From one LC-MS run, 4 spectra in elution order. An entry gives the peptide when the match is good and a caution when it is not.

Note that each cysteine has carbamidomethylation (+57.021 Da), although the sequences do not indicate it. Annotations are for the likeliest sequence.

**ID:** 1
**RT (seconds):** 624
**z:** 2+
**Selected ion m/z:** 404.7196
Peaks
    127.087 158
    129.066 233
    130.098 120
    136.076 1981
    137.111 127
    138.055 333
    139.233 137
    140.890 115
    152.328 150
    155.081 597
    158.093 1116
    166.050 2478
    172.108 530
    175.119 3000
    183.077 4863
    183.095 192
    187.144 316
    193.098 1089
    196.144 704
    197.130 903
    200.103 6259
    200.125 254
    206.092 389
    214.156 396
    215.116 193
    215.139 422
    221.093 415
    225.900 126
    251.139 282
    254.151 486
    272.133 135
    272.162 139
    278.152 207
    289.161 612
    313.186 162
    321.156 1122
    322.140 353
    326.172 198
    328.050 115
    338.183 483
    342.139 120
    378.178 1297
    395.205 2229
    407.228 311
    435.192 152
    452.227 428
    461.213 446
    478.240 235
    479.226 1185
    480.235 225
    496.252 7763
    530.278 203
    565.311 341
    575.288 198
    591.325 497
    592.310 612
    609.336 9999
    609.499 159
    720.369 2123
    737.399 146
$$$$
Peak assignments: 175.119 = y1; 338.183 = y2; 395.205 = y3; 496.252 = y4; 609.336 = y5; 737.399 = y6; 200.103 = b2; 313.186 = b3; 158.093 = y1-NH3; 321.156 = y2-NH3; 378.178 = y3-NH3; 478.240 = y4-H2O; 479.226 = y4-NH3; 591.325 = y5-H2O; 592.310 = y5-NH3; 720.369 = y6-NH3; 183.077 = b2-NH3; 172.108 = a2; 187.144 = internal IT-CO; 193.098 = internal GY-CO; 197.130 = internal IT-H2O; 215.139 = internal IT; 221.093 = internal GY; 254.151 = internal ITG-H2O; 272.162 = internal ITG; 322.140 = internal TGY; 136.076 = imm Y
Ranking:
- AQITGYR, 0.98

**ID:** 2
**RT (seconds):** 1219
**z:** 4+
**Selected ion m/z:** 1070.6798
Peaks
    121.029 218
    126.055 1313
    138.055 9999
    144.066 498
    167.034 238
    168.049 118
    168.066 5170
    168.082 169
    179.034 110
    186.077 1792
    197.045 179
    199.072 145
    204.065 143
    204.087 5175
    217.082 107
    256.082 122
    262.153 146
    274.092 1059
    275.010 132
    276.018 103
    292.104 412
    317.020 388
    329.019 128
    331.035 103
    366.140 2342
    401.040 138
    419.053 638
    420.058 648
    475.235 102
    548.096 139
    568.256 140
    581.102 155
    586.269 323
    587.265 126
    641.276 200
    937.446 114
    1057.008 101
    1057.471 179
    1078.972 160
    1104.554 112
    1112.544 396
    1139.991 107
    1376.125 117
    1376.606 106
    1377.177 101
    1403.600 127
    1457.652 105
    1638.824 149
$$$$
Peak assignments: -
Ranking: unknown

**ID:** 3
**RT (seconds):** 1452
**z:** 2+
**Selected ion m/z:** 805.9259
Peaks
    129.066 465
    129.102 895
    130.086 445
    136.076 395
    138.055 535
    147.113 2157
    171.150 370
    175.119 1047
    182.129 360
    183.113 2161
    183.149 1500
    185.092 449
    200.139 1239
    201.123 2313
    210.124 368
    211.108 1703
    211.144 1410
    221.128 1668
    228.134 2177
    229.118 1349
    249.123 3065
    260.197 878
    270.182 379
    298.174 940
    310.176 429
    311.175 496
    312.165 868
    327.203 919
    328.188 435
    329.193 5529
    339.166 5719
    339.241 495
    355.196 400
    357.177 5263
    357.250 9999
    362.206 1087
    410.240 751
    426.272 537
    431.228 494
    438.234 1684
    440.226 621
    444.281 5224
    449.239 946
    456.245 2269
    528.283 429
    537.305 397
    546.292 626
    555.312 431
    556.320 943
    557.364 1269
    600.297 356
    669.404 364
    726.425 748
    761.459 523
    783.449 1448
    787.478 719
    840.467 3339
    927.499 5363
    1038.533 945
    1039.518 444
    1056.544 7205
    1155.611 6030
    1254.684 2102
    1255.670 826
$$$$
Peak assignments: -
Ranking: unassigned

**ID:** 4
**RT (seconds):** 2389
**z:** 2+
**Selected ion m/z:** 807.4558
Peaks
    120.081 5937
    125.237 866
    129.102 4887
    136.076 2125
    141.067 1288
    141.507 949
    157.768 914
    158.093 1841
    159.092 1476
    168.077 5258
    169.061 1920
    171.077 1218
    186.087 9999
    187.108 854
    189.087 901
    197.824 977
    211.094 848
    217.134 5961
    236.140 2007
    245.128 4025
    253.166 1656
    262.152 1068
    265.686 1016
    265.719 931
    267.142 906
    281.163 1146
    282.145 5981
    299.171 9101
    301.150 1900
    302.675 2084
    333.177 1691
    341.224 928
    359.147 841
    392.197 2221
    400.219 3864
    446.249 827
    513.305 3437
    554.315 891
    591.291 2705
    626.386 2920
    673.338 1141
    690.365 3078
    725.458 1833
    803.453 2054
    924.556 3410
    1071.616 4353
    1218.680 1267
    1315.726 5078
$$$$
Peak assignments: -
Ranking: no confident match

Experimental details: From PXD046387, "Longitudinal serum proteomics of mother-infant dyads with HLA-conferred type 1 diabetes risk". Origin (species): Homo sapiens. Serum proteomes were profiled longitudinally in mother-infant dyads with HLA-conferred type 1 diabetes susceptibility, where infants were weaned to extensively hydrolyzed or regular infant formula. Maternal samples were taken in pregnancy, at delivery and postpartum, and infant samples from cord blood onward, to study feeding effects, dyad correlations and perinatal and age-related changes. Sample conditions: material: serum; clinical group: HLA-conferred type 1 diabetes risk; time: time of delivery. Proteolytic enzyme: trypsin. The fragmentation method was HCD, and the measurements were made on Q Exactive HF.